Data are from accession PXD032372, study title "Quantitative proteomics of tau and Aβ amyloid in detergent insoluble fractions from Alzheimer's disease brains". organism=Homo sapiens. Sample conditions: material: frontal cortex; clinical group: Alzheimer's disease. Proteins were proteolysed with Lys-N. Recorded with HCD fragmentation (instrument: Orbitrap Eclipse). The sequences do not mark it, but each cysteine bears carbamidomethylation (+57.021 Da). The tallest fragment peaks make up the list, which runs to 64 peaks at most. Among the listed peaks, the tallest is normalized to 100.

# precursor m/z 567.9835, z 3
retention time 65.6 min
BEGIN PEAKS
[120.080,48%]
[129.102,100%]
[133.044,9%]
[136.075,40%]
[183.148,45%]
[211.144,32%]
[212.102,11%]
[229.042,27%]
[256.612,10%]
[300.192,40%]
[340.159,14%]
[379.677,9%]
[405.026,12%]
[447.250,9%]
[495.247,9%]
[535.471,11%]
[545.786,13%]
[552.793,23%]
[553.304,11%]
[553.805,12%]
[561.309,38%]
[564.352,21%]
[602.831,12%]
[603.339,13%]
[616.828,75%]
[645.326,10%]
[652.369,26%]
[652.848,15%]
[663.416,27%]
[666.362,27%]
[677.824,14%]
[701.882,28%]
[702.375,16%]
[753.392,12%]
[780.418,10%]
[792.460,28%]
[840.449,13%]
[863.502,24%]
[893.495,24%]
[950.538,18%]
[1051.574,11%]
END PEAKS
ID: KFARYNLPNQVAPLA [highly likely, 90%]
Modifications: none; Error: -4.4 ppm; Explained intensity: 36%; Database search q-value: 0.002; Protein: Protein bassoon (BSN, Q9UPA5); Protein positions: 1798-1812; Termini: one end was not made by the enzyme; Order not fixed by the main ion series: K1-Y5, P8-N9, V11-A12, P13-A15
Annotation:
BEGIN PEAKS
[120.080,48%] imm. F
[129.102,100%] unassigned
[133.044,9%] unassigned
[136.075,40%] imm. Y
[183.148,45%] unassigned
[211.144,32%] unassigned
[212.102,11%] unassigned
[229.042,27%] unassigned
[256.612,10%] unassigned
[300.192,40%] y3
[340.159,14%] internal PNQ
[379.677,9%] unassigned
[405.026,12%] unassigned
[447.250,9%] b7(2+)
[495.247,9%] unassigned
[535.471,11%] unassigned
[545.786,13%] unassigned
[552.793,23%] b9(2+)
[553.304,11%] unassigned
[553.805,12%] unassigned
[561.309,38%] unassigned
[564.352,21%] unassigned
[602.831,12%] unassigned
[603.339,13%] unassigned
[616.828,75%] b10(2+)
[645.326,10%] unassigned
[652.369,26%] unassigned
[652.848,15%] unassigned
[663.416,27%] unassigned
[666.362,27%] b5
[677.824,14%] unassigned
[701.882,28%] b12(2+)
[702.375,16%] unassigned
[753.392,12%] unassigned
[780.418,10%] b6
[792.460,28%] unassigned
[840.449,13%] unassigned
[863.502,24%] unassigned
[893.495,24%] b7
[950.538,18%] unassigned
[1051.574,11%] unassigned
END PEAKS